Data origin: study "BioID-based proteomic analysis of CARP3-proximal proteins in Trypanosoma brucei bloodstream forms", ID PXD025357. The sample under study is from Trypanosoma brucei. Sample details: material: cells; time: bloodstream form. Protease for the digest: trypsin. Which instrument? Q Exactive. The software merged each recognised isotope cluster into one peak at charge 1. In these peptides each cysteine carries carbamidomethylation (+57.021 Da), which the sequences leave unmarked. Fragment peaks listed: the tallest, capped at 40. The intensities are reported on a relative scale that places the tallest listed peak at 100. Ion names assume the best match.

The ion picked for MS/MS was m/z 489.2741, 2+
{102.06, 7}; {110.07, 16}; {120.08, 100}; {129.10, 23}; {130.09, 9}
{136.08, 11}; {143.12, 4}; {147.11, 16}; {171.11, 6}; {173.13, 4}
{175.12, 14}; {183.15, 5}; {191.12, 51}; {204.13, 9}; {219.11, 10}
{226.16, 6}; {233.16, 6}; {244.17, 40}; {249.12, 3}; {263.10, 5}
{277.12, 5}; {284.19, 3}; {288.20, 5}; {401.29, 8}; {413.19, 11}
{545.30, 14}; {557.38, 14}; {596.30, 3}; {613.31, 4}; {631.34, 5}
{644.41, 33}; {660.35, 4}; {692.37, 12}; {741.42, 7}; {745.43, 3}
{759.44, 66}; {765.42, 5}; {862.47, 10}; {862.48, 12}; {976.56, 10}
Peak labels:
imm. F	120.08
y7	759.44
a2	191.12
y6	644.41
y1	175.12
y5	557.38
b2	219.11
y3	401.29
y7-H2O	741.42
internal-FD	263.10
y2	288.20
Best match: AFDSGVLLR
Confidence: secure, 99%
Mods: none
Theoretical neutral mass: 976.5342 Da
Precursor mass error: -0.5 ppm
Explained intensity: 54%
Cleavages seen: 6 of 8
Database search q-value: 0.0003
Taxon: Trypanosoma brucei
Neutral mass: 976.534 Da